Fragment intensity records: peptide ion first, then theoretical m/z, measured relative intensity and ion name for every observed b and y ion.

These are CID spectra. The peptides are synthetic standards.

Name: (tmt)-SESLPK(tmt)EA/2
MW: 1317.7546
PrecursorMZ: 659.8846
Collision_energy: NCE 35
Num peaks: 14
317.2022 12 b1
393.7498 1 y5++
446.2448 34 b2
501.7871 2 y7++
533.2769 48 b3
550.8394 49 b6++
576.3555 20 y3
615.3607 86 b7++
646.3609 54 b4
673.4082 100 y4
743.4137 2 b5
786.4922 17 y5
873.5243 40 y6
1002.5669 15 y7

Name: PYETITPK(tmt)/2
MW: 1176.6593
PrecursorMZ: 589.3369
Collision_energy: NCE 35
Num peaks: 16
261.1234 9 b2
344.2338 15 y4++
376.2757 17 y1
390.1660 27 b3
394.7576 4 y5++
459.2789 2 y6++
473.3285 100 y2
491.2137 20 b4
540.8105 5 y7++
574.3762 95 y3
604.2977 20 b5
687.4603 37 y4
705.3454 32 b6
788.5079 14 y5
802.3981 3 b7
917.5505 11 y6

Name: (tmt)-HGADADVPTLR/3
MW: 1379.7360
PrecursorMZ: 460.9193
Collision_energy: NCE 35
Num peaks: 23
212.6289 1 b2++
243.6554 16 y4++
248.1475 3 b3++
288.2030 1 y2
293.1896 3 y5++
305.6609 20 b4++
341.1795 12 b5++
367.2291 2 b1
389.2507 7 y3
398.6930 100 b6++
424.2506 1 b2
448.2272 15 b7++
486.3035 74 y4
495.2877 2 b3
496.7536 1 b8++
585.3719 7 y5
610.3146 2 b4
681.3517 1 b5
700.3988 8 y6
771.4359 2 y7
796.3787 10 b6
886.4629 1 y8
895.4471 5 b7

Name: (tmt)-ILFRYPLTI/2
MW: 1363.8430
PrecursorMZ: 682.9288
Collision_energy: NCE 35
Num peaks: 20
233.1496 10 y2
343.2543 41 b1
380.2576 43 b4++
381.7291 2 y6++
443.2864 9 y4
455.2633 2 y7++
456.3383 31 b2
461.7892 22 b5++
510.3156 14 b6++
566.8577 63 b7++
603.4067 51 b3
606.3497 14 y5
617.3815 55 b8++
759.5079 21 b4
762.4509 13 y6
909.5193 44 y7
922.5712 11 b5
1022.6033 100 y8
1132.7080 15 b7
1233.7557 4 b8

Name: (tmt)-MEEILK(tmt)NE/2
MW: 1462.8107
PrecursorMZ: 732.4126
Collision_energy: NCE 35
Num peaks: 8
361.2107 14 b1
490.2533 30 b2
601.8646 48 b6++
619.3613 100 y3
658.8860 87 b7++
845.5294 56 y5
974.5720 29 y6
1103.6146 25 y7

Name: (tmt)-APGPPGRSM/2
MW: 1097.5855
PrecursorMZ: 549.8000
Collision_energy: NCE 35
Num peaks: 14
237.0903 2 y2
274.1365 1 y5++
301.2073 45 b1
322.6629 3 y6++
398.2601 1 b2
399.7000 3 y8++
431.7585 23 b7++
450.2129 2 y4
455.2816 12 b3
475.2745 7 b8++
644.3185 6 y6
701.3399 3 y7
706.4086 4 b6
798.3927 100 y8

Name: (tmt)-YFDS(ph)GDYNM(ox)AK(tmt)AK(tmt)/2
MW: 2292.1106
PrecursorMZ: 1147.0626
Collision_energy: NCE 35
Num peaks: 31
376.2757 9 y1
393.2336 7 b1
447.3128 8 y2
540.3019 10 b2
568.8467 4 y6++
650.3784 6 y7++
655.3289 100 b3
707.8918 2 y8++
736.4026 4 y9++
804.5707 59 y3
819.9018 8 y10++
822.3273 4 b4
875.6078 12 y4
877.4152 2 y11++
879.3487 4 b5
950.9495 4 y12++
959.4283 27 b12++
994.3757 41 b6
1022.6432 10 y5
1136.6862 2 y6
1157.4390 2 b7
1271.4819 3 b8
1299.7495 58 y7
1414.7765 2 y8
1418.5173 3 b9
1471.7980 21 y9
1489.5544 2 b10
1638.7963 28 y10
1846.8124 3 b11
1900.8916 2 y12
1917.8495 3 b12

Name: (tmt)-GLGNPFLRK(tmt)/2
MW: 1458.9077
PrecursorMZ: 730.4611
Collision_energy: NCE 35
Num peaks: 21
287.1917 17 b1
376.2757 100 y1
400.2757 24 b2
445.2947 13 y5++
457.2972 20 b3
502.3161 9 y6++
530.8269 7 y7++
532.3768 20 y2
542.8269 26 b8++
571.3401 98 b4
587.3689 7 y8++
645.4609 20 y3
668.3929 7 b5
792.5293 4 y4
815.4613 15 b6
889.5821 74 y5
928.5453 22 b7
1003.6250 15 y6
1060.6465 37 y7
1084.6465 70 b8
1173.7306 11 y8